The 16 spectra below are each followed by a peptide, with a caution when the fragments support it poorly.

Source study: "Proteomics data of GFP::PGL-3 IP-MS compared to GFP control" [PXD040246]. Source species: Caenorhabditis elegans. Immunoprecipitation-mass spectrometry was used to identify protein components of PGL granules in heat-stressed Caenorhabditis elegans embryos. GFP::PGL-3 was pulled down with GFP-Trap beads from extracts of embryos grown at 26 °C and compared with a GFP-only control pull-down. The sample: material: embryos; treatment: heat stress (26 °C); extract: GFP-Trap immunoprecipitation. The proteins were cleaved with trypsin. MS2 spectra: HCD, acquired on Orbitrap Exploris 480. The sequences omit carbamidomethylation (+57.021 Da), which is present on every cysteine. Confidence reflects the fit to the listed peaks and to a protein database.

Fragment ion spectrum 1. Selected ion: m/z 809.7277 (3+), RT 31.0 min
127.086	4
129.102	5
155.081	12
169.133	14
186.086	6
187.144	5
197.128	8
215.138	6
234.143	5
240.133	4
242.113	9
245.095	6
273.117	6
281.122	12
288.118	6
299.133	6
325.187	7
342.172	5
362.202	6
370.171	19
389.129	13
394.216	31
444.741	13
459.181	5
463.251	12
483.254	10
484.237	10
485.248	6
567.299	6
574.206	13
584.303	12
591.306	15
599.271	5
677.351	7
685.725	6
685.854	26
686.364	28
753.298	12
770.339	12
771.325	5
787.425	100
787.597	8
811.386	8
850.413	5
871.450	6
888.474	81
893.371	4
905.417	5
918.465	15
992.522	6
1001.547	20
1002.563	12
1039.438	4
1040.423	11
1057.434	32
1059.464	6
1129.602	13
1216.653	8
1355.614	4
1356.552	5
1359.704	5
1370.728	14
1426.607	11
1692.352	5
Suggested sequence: ANSGEDPVSAEPGSGAITPVQTQSK - secure, 99%
Matched intensity: 79%
Annotated peaks:
127.09  internal PG-28
129.10  y1-18
155.08  internal PG
169.13  internal PV-28
186.09  b2
187.14  internal IT-28
197.13  internal PV
215.14  internal IT
234.14  y2
242.11  internal PGS
273.12  b3
288.12  internal SAE
299.13  internal PGSG
325.19  internal PVQ
362.20  y3
370.17  internal PGSGA
389.13  internal SGED
394.22  y7(2+)
444.74  y8(2+)
459.18  b5
463.25  y4
483.25  internal PGSGAI
484.24  internal PVSAE
574.21  b6
591.31  y5
677.35  y14-17(2+)
685.85  y14(2+)
753.30  b8-17
770.34  b8
787.43  y7
871.45  y8-17
888.47  y8
918.47  y19-18(2+)
1001.55  y9
1039.44  b11-18
1040.42  b11-17
1057.43  b11
1129.60  y11
1216.65  y12
1370.73  y14
1426.61  b16

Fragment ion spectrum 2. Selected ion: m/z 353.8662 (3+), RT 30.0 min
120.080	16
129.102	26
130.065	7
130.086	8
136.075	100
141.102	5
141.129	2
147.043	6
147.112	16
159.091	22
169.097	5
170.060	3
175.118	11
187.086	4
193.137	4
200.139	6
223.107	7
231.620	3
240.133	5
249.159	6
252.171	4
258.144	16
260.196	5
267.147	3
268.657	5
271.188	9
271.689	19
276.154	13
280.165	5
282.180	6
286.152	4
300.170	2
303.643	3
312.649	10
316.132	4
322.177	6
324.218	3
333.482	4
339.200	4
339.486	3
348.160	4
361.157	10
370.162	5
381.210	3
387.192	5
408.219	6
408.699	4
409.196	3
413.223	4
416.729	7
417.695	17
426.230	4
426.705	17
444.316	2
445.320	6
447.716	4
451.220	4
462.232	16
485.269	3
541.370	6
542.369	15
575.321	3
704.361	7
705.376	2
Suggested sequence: NLKELWEK - secure, 99%
Matched intensity: 30%
Annotated peaks:
129.10  y1-18
130.09  y1-17
147.11  y1
159.09  imm(W)
200.14  a2
223.11  y3-17(2+)
231.62  y3(2+)
258.14  y2-18
276.15  y2
339.20  b3-17
408.22  y6-17(2+)
416.73  y6(2+)
462.23  y3
485.27  b4
575.32  y4
704.36  y5

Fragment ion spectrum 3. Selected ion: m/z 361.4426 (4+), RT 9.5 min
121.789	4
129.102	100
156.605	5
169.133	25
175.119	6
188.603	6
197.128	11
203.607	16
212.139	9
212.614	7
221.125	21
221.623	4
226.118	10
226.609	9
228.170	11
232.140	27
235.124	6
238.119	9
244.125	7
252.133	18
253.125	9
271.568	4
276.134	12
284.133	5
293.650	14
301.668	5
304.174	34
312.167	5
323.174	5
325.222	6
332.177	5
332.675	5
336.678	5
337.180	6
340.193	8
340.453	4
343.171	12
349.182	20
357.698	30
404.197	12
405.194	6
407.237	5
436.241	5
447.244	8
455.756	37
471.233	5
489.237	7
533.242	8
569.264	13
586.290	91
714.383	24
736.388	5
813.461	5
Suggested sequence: M[Oxidation]KQEPVKPEQGR - secure, 99%
Matched intensity: 58%
Annotated peaks:
169.13  internal PV-28
175.12  y1
197.13  internal PV
212.14  b2-64
228.17  internal VK
232.14  y2
276.13  b2
293.65  y5(2+)
304.17  y8(3+)
325.22  internal PVK
343.17  y3-17
349.18  y6-17(2+)
357.70  y6(2+)
404.20  b3
407.24  y7(2+)
447.24  y8-17(2+)
455.76  y8(2+)
471.23  y4-18
489.24  y4
533.24  b4
569.26  y5-17
586.29  y5
714.38  y6
813.46  y7

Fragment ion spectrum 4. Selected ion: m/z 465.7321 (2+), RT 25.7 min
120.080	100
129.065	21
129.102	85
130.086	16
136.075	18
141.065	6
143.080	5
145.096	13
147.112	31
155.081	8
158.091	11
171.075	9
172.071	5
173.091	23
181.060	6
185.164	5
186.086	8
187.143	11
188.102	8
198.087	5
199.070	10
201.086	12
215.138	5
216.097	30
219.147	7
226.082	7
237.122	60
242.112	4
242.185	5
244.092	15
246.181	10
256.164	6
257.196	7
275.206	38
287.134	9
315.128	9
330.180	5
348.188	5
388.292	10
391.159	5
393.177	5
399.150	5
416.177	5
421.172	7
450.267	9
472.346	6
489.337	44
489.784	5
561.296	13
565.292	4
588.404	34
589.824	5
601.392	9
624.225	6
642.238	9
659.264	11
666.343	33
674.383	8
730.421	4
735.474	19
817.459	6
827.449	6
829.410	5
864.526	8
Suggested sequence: TYTDGFVK - secure, 99%
Matched intensity: 41%
Annotated peaks:
120.08  imm(F)
129.10  y1-18
130.09  y1-17
136.08  imm(Y)
147.11  y1
237.12  a2
246.18  y2
421.17  internal TDGF
450.27  y4
565.29  y5
666.34  y6
829.41  y7

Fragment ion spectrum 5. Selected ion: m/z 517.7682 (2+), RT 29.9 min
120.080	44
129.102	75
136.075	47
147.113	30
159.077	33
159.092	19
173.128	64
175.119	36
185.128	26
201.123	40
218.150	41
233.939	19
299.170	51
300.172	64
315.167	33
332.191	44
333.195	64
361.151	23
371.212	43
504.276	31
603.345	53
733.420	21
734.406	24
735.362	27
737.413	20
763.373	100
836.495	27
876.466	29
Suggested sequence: ASLCVDTIR - secure, 99%
Matched intensity: 27%
Annotated peaks:
159.08  b2
175.12  y1
361.15  internal SLC
504.28  y4
603.35  y5
763.37  y6
876.47  y7

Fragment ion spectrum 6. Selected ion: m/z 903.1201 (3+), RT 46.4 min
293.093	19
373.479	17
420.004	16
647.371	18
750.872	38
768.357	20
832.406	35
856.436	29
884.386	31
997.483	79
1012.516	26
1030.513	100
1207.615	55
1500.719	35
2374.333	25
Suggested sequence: KTSDEPPEIPLPSGTQPTPDSVWTK - uncertain, 60%
Annotated peaks:
647.37  internal PPEIPL
750.87  y14(2+)
832.41  y7
884.39  b8
997.48  b9
1012.52  y9-18
1030.51  y9
1207.62  b11
1500.72  y14

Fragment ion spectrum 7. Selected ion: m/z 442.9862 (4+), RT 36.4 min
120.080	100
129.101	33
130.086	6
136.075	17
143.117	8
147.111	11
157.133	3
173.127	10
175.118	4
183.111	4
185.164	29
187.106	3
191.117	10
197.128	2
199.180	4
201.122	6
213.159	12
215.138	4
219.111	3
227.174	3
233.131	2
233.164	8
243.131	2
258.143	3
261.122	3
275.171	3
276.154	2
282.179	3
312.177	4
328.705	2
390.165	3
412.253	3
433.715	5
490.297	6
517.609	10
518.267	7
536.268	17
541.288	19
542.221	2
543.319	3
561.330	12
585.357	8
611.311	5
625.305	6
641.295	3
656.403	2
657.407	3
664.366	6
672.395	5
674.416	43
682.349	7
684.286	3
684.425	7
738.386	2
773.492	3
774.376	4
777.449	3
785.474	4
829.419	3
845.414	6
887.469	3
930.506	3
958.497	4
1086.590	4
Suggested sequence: FAVRPEEYIKPYEK - secure, 99%
Matched intensity: 48%
Annotated peaks:
120.08  imm(F)
129.10  y1-18
130.09  y1-17
136.08  imm(Y)
147.11  y1
191.12  a2
219.11  b2
258.14  y2-18
261.12  internal PY
276.15  y2
390.17  internal PYE
517.61  y12(3+)
536.27  y4
541.29  y13(3+)
664.37  y5
738.39  b12-18(2+)
777.45  y6
829.42  b7

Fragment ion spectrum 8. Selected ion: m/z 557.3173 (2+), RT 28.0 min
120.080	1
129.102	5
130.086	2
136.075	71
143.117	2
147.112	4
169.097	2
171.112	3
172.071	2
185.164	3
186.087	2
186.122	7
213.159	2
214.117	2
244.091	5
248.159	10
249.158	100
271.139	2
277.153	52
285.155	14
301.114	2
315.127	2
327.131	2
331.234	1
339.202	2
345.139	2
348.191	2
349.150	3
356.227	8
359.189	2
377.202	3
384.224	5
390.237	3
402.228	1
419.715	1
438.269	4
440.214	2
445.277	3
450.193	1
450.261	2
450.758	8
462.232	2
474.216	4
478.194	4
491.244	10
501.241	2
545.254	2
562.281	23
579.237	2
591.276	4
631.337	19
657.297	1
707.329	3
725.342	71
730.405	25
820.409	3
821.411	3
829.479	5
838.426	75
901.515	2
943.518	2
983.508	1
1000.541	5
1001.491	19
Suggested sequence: LGNVVGENLAK - probable, 90%
Matched intensity: 16%
Annotated peaks:
129.10  y1-18
130.09  y1-17
143.12  a2
147.11  y1
171.11  b2
285.16  b3
331.23  y3
356.23  a4
384.22  b4
445.28  y4
631.34  y6
730.41  y7
829.48  y8
943.52  y9
983.51  y10-17
1000.54  y10

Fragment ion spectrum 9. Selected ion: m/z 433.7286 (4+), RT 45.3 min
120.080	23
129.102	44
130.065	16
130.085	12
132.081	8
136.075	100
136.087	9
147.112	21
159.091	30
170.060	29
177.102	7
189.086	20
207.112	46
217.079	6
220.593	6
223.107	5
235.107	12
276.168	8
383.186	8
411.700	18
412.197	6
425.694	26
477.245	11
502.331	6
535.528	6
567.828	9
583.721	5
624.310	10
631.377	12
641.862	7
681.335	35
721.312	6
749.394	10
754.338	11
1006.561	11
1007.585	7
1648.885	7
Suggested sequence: AYSEFKDFLENIKK - probable, 90%
Matched intensity: 56%
Annotated peaks:
120.08  imm(F)
129.10  y1-18
130.09  y1-17
136.08  imm(Y)
147.11  y1
189.09  internal SE-28
207.11  a2
217.08  internal SE
235.11  b2
276.17  internal FK
502.33  y4
567.83  y9(2+)
631.38  y5
749.39  y12(2+)
1006.56  y8

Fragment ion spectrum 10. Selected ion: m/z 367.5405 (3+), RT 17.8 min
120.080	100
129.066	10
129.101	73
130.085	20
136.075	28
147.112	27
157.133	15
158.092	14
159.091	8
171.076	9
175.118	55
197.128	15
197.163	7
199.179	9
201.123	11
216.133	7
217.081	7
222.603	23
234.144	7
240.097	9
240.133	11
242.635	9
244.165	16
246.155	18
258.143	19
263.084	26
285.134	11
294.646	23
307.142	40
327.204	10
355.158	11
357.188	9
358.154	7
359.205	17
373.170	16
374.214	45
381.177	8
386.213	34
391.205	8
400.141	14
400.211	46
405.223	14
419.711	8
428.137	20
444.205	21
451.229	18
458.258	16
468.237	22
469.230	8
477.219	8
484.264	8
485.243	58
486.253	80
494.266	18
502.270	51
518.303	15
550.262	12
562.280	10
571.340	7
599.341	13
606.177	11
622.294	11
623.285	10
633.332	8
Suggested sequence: KEDLLQQAR - secure, 99%
Matched intensity: 34%
Annotated peaks:
158.09  y1-17
175.12  y1
240.13  b2-18
246.16  y2
258.14  b2
355.16  b3-18
357.19  y3-17
373.17  b3
374.21  y3
458.26  a4
469.23  b4-17
484.26  y4-18
485.24  y4-17
486.25  b4
502.27  y4
571.34  a5
599.34  b5

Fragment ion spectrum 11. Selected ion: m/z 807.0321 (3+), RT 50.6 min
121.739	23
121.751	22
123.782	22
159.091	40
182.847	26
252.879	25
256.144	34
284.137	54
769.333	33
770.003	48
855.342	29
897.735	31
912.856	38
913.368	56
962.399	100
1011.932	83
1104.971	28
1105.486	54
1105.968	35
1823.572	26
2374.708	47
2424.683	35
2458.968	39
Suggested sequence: LPWVVDMCGGDHIDCLSSTTR - probable, 90%
Matched intensity: 35%
Annotated peaks:
159.09  imm(W)
769.33  y20(3+)
912.86  y16(2+)
962.40  y17(2+)
1011.93  y18(2+)
1104.97  y19(2+)

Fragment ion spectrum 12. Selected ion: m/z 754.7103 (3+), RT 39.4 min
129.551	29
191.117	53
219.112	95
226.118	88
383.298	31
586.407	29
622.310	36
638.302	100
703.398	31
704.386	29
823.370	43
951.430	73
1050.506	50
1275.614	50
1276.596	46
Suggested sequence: AFVEATSAPLPQVQTQGQM[Oxidation]SR - probable, 90%
Matched intensity: 70%
Annotated peaks:
191.12  a2
219.11  b2
226.12  internal PQ
638.30  y11(2+)
823.37  y7
951.43  y8
1050.51  y9
1275.61  y11

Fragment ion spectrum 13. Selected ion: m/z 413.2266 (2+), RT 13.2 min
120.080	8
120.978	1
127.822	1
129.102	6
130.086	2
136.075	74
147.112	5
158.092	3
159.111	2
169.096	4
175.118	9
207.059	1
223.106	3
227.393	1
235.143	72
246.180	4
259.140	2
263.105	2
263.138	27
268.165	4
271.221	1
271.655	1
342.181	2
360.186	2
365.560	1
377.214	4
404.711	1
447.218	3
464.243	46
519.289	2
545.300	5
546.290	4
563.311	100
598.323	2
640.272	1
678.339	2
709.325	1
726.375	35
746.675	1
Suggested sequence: VYVSTTR - secure, 99%
Matched intensity: 87%
Annotated peaks:
136.08  imm(Y)
158.09  y1-17
175.12  y1
235.14  a2
259.14  y2-17
263.14  b2
360.19  y3-17
377.21  y3
404.71  prec-17(2+)
447.22  y4-17
464.24  y4
545.30  y5-18
546.29  y5-17
563.31  y5
726.38  y6

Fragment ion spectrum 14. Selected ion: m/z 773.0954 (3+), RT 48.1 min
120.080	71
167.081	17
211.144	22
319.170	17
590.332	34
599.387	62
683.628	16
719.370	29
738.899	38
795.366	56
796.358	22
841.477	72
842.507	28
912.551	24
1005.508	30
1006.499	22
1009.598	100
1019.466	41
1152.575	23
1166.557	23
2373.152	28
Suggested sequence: KAIELSQAPGPSEPAEIPLLTR - probable, 90%
Matched intensity: 45%
Annotated peaks:
211.14  internal IP
590.33  b12(2+)
599.39  y5
738.90  b15(2+)
841.48  b8
912.55  y8
1009.60  y9

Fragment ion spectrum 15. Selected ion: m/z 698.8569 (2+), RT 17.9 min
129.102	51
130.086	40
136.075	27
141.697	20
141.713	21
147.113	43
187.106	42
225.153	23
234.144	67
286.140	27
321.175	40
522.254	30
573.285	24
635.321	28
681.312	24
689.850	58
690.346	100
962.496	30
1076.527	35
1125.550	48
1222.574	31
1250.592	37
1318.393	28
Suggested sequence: LAYREELSNSSK - probable, 90%
Matched intensity: 67%
Annotated peaks:
129.10  y1-18
130.09  y1-17
136.08  imm(Y)
147.11  y1
234.14  y2
321.18  y3
522.25  y5
573.29  b10-18(2+)
689.85  prec-18(2+)
690.35  prec-17(2+)
962.50  b8
1076.53  b9
1250.59  b11

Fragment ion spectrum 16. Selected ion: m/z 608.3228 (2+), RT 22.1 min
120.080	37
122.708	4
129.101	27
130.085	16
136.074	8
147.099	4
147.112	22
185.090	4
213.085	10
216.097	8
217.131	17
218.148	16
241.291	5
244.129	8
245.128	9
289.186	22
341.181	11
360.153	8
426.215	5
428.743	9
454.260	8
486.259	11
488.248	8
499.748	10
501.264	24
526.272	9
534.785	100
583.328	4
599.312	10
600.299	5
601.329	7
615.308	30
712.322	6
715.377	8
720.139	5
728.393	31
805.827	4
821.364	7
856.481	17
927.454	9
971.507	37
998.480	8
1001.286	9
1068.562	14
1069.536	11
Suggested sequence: FPDKINPDAAK - secure, 99%
Matched intensity: 89%
Annotated peaks:
120.08  imm(F)
129.10  y1-18
130.09  y1-17
147.11  y1
185.09  internal PD-28
213.09  internal PD
217.13  a2
218.15  y2
244.13  internal DK
245.13  b2
289.19  y3
341.18  internal PDK
360.15  b3
428.74  y8(2+)
454.26  internal PDKI
486.26  y9(2+)
488.25  b4
499.75  b9(2+)
501.26  y5
526.27  y10-17(2+)
534.79  y10(2+)
583.33  b5-18
599.31  prec-18(2+)
601.33  b5
615.31  y6
715.38  b6
728.39  y7
856.48  y8
927.45  b8
971.51  y9
998.48  b9
1068.56  y10
1069.54  b10